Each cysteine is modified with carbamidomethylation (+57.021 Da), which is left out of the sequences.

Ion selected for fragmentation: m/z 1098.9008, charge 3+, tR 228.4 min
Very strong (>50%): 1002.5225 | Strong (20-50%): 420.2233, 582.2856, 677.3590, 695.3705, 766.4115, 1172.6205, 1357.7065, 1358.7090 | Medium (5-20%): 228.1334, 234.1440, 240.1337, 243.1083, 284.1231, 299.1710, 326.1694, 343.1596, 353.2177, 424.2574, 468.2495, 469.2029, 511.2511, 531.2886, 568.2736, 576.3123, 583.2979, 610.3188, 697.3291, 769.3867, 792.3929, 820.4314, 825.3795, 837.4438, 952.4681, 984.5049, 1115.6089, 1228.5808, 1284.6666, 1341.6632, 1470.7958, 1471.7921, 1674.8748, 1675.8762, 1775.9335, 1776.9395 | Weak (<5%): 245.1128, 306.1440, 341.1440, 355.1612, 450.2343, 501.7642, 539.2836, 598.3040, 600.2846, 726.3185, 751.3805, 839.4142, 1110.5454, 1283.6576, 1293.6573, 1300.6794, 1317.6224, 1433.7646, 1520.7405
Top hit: NLDPAALAADPENQVTGFLGQGLPLDTGVWSK [probable, 90%]
Modifications: none; Molecular formula: C147H228N38O48; Calculated mass: 3293.6568 Da; Cleavages seen: 21 of 31; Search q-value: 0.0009; Order not shown by the fragments: N1-L2, P4-A5, P11-V15, G17-F18, P24-L25, G28-V29, S31-K32
Fragment matches: 1002.5225 y9, 695.3705 b7, 1172.6205 y11, 1358.7090 y13+i, 1357.7065 y13, 420.2233 y3, 582.2856 b6, 766.4115 b8, 677.3590 y6, 837.4438 b9, 228.1334 b2, 240.1337 int PAA, 952.4681 b10, 792.3929 y7, 343.1596 b3, 234.1440 y2, 1471.7921 y14+i, 243.1083 int NQ, 1776.9395 y17+i, 576.3123 y5, 568.2736 int PENQV, 353.2177 int PAAL, 1115.6089 y10, 326.1694 int LDP, 1775.9335 y17, 469.2029 int PENQ, 1470.7958 y14, 1675.8762 y16+i, 284.1231 int DPA, 1284.6666 y12-NH3+i, 984.5049 y9-H2O, 511.2511 b5, 424.2574 int PAALA, 299.1710 int LGQ, 1674.8748 y16, 501.7642 y9^2, 1283.6576 y12-NH3, 306.1440 int TGF, 341.1440 int PEN, 355.1612 int DPAA, 1300.6794 y12

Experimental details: Source organism: Phormidium sp. OSCR. The proteins underwent trypsin digestion. Fragmentation: HCD; instrument: Q Exactive.